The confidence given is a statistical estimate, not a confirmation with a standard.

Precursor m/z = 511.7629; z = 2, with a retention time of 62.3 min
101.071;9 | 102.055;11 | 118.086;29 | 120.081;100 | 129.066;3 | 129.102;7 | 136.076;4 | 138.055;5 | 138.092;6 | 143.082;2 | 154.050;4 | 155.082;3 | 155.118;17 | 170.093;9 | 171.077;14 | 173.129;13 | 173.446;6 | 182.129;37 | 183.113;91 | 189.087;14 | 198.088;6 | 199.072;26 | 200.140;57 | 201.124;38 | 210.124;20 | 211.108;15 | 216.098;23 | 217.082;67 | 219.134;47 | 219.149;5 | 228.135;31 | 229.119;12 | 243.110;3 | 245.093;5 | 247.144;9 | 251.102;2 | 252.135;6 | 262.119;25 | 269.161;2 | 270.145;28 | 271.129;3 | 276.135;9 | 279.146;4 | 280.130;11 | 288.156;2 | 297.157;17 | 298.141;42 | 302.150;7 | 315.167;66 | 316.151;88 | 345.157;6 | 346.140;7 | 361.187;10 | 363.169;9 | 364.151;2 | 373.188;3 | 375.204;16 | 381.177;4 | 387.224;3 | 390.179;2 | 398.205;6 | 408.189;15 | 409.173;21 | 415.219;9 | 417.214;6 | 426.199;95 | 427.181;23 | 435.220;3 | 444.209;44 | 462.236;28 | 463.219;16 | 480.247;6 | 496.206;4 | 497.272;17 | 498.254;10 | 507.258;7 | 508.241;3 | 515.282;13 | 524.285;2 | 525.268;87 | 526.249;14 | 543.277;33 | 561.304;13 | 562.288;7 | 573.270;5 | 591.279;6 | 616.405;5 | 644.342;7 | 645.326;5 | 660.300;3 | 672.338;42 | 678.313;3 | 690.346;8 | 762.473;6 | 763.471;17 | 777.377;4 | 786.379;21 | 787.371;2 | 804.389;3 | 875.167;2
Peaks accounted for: {"y1 +V": 118.086, "y2 +T": 219.134, "y4 +FN": 480.247, "b2 +QV": 228.135, "b3 +S": 315.167, "b4 +E": 444.209, "b5 +V": 543.277, "b6 +F": 690.346, "b7 +N": 804.389, "y2-18": 201.124, "y3-17": 316.151, "y4-18": 462.236, "y4-17": 463.219, "y5-18": 561.304, "y5-17": 562.288, "y7-18": 777.377, "b2-18": 210.124, "b2-17": 211.108, "b3-18": 297.157, "b3-17": 298.141, "b4-18": 426.199, "b4-17": 427.181, "b5-18": 525.268, "b5-17": 526.249, "b6-18": 672.338, "b7-18": 786.379, "a1": 101.071, "a2": 200.140, "a5": 515.282, "int. SE-28": 189.087, "int. NT-18": 198.088, "int. SE-18": 199.072, "int. NT": 216.098, "int. SE": 217.082, "int. VF-28": 219.149, "int. EV": 229.119, "int. VF": 247.144, "int. FN": 262.119, "int. FNT-18": 345.157, "int. VFN": 361.187, "int. FNT": 363.169, "int. VSEV": 415.219, "immonium E": 102.055, "immonium F": 120.081}
Top hit: QVSEVFNTV, 99%
Mods: none
Monoisotopic mass: 1021.5080 Da
Precursor error: +3.1 ppm
Share of listed intensity explained: 72%
Bond coverage: 7 of 8
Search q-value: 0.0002
From protein: Ras-related protein Rab-17 (RAB17, Q9H0T7)
Location: 168-176
Organism: Homo sapiens
Measured neutral mass: 1021.511 Da
Order not shown by the fragments: Q1-V2

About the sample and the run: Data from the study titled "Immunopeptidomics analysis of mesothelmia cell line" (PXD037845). Species: Homo sapiens. Enzyme field: none; sample not digested. Instrument of acquisition: Orbitrap Fusion.